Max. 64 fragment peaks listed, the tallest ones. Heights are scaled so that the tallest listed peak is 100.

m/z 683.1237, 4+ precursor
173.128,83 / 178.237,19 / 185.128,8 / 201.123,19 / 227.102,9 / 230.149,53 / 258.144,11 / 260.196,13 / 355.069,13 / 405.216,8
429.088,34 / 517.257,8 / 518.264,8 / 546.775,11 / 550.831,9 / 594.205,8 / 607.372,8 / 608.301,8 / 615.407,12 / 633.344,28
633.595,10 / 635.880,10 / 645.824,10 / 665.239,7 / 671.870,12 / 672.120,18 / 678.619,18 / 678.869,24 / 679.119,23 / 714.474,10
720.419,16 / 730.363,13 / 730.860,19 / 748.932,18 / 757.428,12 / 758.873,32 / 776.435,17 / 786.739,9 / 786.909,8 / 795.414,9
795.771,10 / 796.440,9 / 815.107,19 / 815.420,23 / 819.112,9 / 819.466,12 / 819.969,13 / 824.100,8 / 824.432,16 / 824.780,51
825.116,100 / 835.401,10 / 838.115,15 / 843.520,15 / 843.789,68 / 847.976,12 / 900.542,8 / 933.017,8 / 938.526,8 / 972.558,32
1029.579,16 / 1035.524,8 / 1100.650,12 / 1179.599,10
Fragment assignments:
m/z 173.128: a2
m/z 843.789: y21+++
m/z 972.558: y8
m/z 758.873: b13++
m/z 678.869: parent-NH3++++
m/z 679.119: parent-NH3++++ isotope
m/z 815.420: b14++
m/z 201.123: b2
m/z 678.619: parent-H2O++++
m/z 776.435: y19+++
m/z 824.432: b21+++ isotope
m/z 720.419: y12++
m/z 843.520: y7
m/z 819.969: y14++ isotope
m/z 260.196: y2
m/z 615.407: y5
m/z 1100.650: y9
m/z 819.466: y14++
m/z 546.775: b9++
m/z 714.474: y6
m/z 645.824: b11++
m/z 550.831: y9++
m/z 607.372: y10++
m/z 405.216: b7++
m/z 824.100: b21+++
First choice: SISDHRLPE[+57.0215]PTPEIKEEVLEILK - unlikely; SISDHRLPEPTPE[+57.0215]IKEEVLEILK - unlikely; SISD[+57.0215]HRLPEPTPEIKEEVLEILK - unlikely
Measured neutral mass: 2728.466 Da

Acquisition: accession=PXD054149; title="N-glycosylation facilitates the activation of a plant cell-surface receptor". The sample was taken from Arabidopsis thaliana. The sample: material: seedlings, MIK2-HA gel band; genotype: 35S::MIK2-HA overexpression; time: 2 weeks; medium: 1/2 MS plates; extract: anti-HA immunoprecipitation, in-gel trypsin digest. Proteins were digested with trypsin. Data were collected with HCD fragmentation on Orbitrap Fusion Lumos.